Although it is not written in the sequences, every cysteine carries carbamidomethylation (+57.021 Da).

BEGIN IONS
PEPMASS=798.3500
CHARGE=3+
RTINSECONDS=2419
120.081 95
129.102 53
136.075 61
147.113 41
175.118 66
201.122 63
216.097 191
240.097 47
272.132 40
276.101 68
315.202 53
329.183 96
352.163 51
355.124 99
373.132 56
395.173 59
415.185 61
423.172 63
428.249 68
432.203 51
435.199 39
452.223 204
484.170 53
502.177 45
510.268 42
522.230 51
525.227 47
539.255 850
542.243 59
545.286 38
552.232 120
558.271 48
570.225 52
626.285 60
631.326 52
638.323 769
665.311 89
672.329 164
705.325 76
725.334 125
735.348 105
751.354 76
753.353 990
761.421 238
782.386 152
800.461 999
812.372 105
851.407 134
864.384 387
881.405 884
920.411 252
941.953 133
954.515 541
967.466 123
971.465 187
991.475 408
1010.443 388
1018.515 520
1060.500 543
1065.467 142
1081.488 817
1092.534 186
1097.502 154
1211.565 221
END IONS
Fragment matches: y1 +R = 175.118; y3 +YN = 452.223; y4 +S = 539.255; y5 +V = 638.323; y6 +D = 753.353; y7 +Q = 881.405; y8 +E = 1010.443; y9 +A = 1081.488; b3 +SMG = 276.101; b4 +F = 423.172; y2-17 = 272.132; y3-17 = 435.199; y4-17 = 522.230; y6-18 = 735.348; y7-17 = 864.384; y7-18^2 = 432.203; b5-18 = 552.232; b6-18 = 665.311; a4 = 395.173; internal-GFF = 352.163; internal-QDE-18 = 355.124; internal-QDE = 373.132; internal-QDEE = 502.177; imm F = 120.081; imm Y = 136.075
Shortlist: {"SMGFFLQQDEEAEQDVSYNR": "99%"}
Molecular formula: C102H149N27O38S
Precursor mass error: +0.2 ppm
Cleavages seen: 10 of 19
Source protein: Clp R domain-containing protein (PPAR00522_LOCUS14104, A0A7S0V3A7)
Location: 714-733
Precursor neutral mass: 2392.028 Da
Residues whose order the peaks leave open: S1-G3, F5-E11, Y18-N19

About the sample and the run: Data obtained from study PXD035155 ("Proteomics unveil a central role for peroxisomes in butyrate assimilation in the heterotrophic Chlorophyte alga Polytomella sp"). The sample was sourced from Polytomella sp. SAG 198.80. Experimental condition: strain: SAG 198.80; material: cells; medium: HBP medium with butyrate (1 gC/L); time: exponential growth phase. Protein digestion was performed with trypsin. The data come from Q Exactive HF.